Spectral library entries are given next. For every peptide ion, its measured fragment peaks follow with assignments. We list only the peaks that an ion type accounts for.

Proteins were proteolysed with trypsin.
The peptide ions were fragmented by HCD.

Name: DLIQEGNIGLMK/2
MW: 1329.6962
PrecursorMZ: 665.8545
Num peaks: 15
101.07 37 imm. Q
102.06 36 imm. E
104.05 32 imm. M
129.10 47 y1-H2O
130.09 24 y1-NH3
147.11 45 y1
201.12 100 a2
229.12 61 b2
278.15 15 y2
448.26 23 y4
732.41 26 y7
843.43 14 y8-H2O
861.45 31 y8
972.49 22 y9-NH3
989.51 21 y9
How sure: 99%

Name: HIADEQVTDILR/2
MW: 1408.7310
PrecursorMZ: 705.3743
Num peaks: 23
101.07 2 imm. Q
110.07 51 imm. H
175.12 7 y1
223.16 76 a2
251.15 37 b2
304.18 11 b3-H2O
322.19 4 b3
401.29 13 y3
437.22 3 b4
566.25 3 b5
617.36 4 y5
694.32 4 b6
696.37 3 precursor-H2O 2+
716.43 5 y6
827.46 2 y7-NH3
844.49 6 y7
955.52 4 y8-H2O
973.54 18 y8
1009.46 4 b9
1088.56 17 y9
1141.59 2 y10-H2O
1159.60 100 y10
1272.68 25 y11
How sure: 99%

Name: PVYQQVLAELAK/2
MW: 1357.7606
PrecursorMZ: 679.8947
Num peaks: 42
101.07 7 imm. Q
102.06 7 imm. E
129.10 16 y1-H2O
130.09 10 y1-NH3
136.08 35 imm. Y
147.11 19 y1
169.13 100 a2
185.13 4 internal-LA
185.17 4 internal-VL-CO
197.13 59 b2
200.14 6 y2-H2O
201.09 4 internal-AE
213.16 4 internal-VL
215.14 7 internal-EL-CO
218.15 15 y2
228.13 3 internal-QV
243.13 6 internal-EL
257.12 4 internal-QQ
292.13 10 internal-YQ
314.17 9 internal-LAE
331.23 12 y3
356.19 3 internal-QQV
360.19 13 b3
420.19 9 internal-YQQ
460.28 8 y4
488.25 8 b4
491.29 4 y9-H2O 2+
519.26 6 internal-VYQQ
531.31 15 y5
616.31 10 b5
644.40 20 y6
715.38 12 b6
743.47 17 y7
828.46 5 b7
854.50 10 y8-NH3
871.52 21 y8
899.50 5 b8
982.56 12 y9-NH3
999.59 13 y9
1028.54 7 b9
1162.65 41 y10
1261.72 9 y11
How sure: 90%

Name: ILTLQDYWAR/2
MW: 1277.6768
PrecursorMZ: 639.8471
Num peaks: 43
101.07 5 imm. Q
136.08 3 imm. Y
158.09 1 y1-NH3
159.09 4 imm. W
175.12 12 y1
187.14 24 internal-LT-CO
197.13 4 internal-LT-H2O
199.18 56 a2
215.14 10 internal-LT
227.18 28 b2
229.13 2 y2-NH3
242.15 3 internal-LQ
244.09 3 internal-QD
246.16 6 y2
310.21 14 b3-H2O
328.22 11 b3
343.20 2 internal-TLQ
350.15 1 internal-YW
357.18 1 internal-LQD
407.16 2 internal-QDY
410.69 4 y6-H2O 2+
415.21 3 y3-NH3
419.70 1 y6 2+
423.30 1 b4-H2O
432.24 7 y3
458.22 2 internal-TLQD
465.18 1 internal-DYW
574.30 2 y9-H2O 2+
578.27 1 y4-NH3
595.30 34 y4
630.84 1 precursor-H2O 2+
693.30 1 y5-NH3
710.33 30 y5
820.37 4 y6-H2O
821.36 11 y6-NH3
838.38 59 y6
934.44 1 y7-NH3
951.47 37 y7
1034.51 3 y8-H2O
1035.49 3 y8-NH3
1052.52 100 y8
1147.59 3 y9-H2O
1165.60 17 y9
How sure: 99%

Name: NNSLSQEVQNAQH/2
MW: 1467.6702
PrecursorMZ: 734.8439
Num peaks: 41
101.07 9 imm. Q
110.07 20 imm. H
156.08 59 y1
173.13 12 internal-SL-CO
201.10 9 a2
201.12 7 internal-SL
212.07 37 b2-NH3
216.10 12 internal-SQ
228.13 6 internal-VQ
229.09 100 b2
266.12 7 y2-H2O
267.11 16 y2-NH3
284.14 7 y2
298.12 86 b3-H2O
299.10 20 b3-NH3
314.15 13 internal-QNA
316.13 41 b3
345.14 8 internal-SQE
355.17 21 y3
357.18 7 internal-QEV
411.20 16 b4-H2O
442.20 11 internal-QNAQ
452.19 6 y4-NH3
469.22 26 y4
471.22 6 internal-EVQN
499.21 5 b5-NH3
516.24 5 b5
580.25 22 y5-NH3
597.28 27 y5
696.34 37 y6
807.38 6 y7-H2O
808.36 5 y7-NH3
825.38 24 y7
935.43 7 y8-H2O
936.42 18 y8-NH3
953.44 14 y8
1022.47 8 y9-H2O
1023.45 18 y9-NH3
1040.48 65 y9
1153.56 21 y10
1240.59 20 y11
How sure: 99%